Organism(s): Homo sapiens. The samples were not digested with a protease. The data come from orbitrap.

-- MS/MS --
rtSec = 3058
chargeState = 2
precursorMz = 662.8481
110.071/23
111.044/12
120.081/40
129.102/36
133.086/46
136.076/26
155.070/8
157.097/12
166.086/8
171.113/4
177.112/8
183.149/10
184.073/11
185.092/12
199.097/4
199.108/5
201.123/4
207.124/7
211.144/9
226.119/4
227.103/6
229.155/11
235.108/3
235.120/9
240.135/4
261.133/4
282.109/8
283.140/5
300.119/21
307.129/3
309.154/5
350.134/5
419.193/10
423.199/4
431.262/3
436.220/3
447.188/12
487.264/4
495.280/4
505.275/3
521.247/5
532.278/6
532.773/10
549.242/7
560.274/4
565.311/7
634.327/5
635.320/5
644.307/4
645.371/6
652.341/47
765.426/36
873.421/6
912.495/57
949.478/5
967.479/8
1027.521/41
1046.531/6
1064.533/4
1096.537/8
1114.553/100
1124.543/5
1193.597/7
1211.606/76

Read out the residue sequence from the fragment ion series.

The precursor ion at m/z 662.8481 carries charge 2+, so its neutral mass is 1323.682 Da.

The y ladder begins at 19.018 (water plus a proton) and is read from the C-terminus:
y1 166.086: +147.068 = F
y(n) 565.311: +399.225 = an unread stretch
y(n) 652.341: +87.030 = S
y(n) 765.426: +113.085 = L/I
y(n) 912.495: +147.069 = F
y(n) 1027.521: +115.026 = D
y(n) 1114.553: +87.032 = S
y(n) 1211.606: +97.053 = P
Remainder from the last y ion to MH+: 113.08 = L/I

b ladder, starting at 1.007 for a proton, read from the N-terminus:
b2 211.144: +210.137 = perhaps L/I + P (order unknown)
b(n) 560.274: +349.130 = perhaps W + Y (order unknown)

So far the sequence reads LPSDFLS[399.225]F, with masses in place of the unread parts. I and L are not distinguished.

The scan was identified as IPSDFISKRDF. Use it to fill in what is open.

399.225 = KRD (calculated 399.223)
Calculated mass 1323.682 Da; observed 1323.682 Da.

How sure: 99%
Annotated peaks: 120.08 = imm F, 157.10 = int(PS-CO), 166.09 = y1+, 183.15 = a2+, 185.09 = int(PS), 201.12 = int(IS), 211.14 = b2+, 282.11 = int(PSD-H2O), 300.12 = int(PSD), 350.13 = int(SDF), 447.19 = int(PSDF), 487.26 = int(SKRD), 532.28 = a5+, 560.27 = b5+, 565.31 = y4+, 634.33 = y5-H2O+, 635.32 = y5-NH3+, 652.34 = y5+, 765.43 = y6+, 912.50 = y7+, 1027.52 = y8+, 1096.54 = y9-H2O+, 1114.55 = y9+, 1193.60 = y10-H2O+, 1211.61 = y10+